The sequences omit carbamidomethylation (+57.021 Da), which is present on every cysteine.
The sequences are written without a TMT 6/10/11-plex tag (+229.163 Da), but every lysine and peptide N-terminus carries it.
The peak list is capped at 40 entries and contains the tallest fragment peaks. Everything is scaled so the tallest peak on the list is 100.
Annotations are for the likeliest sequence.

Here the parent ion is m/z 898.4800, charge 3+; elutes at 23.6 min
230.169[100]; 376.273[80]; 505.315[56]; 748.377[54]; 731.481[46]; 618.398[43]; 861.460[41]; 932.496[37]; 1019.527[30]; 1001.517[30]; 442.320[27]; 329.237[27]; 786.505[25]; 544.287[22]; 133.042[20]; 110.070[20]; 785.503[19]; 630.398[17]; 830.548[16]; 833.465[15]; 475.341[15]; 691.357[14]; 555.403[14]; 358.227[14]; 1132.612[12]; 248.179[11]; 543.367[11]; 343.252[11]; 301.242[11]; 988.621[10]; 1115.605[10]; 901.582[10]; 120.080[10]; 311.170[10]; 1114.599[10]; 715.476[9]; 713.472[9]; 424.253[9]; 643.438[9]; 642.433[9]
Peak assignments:
mz,ion
376.27,y1 +K
505.32,y2 +E
618.40,y3 +I
731.48,y4 +L
830.55,y5 +V
901.58,y6 +A
988.62,y7 +S
358.23,b1 +Q
544.29,b3 +GE
691.36,b4 +F
748.38,b5 +G
861.46,b6 +L
932.50,b7 +A
1019.53,b8 +S
1132.61,b9 +I
713.47,y4-H2O
1001.52,b8-H2O
1114.60,b9-H2O
833.47,a6
120.08,imm(F)
133.04,imm(C(cam))
230.17,intact tag
1115.61,b9-H2O isotope
Likeliest peptide: QGEFGLASICNGGGGASAVLIEK
Posterior probability: 99%
Mods: only the fixed ones
Theoretical neutral mass: 2692.4260 Da
Bonds covered: 15 of 22
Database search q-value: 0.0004
Measured neutral mass: 2692.418 Da
Stretches of unproven order: G2-E3, C10-A16

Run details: They suggest casein labelled with tandem mass tags (TMT) and measured in four runs, possibly as a method or standard test. Cleavage enzyme: trypsin. The method of fragmentation was HCD.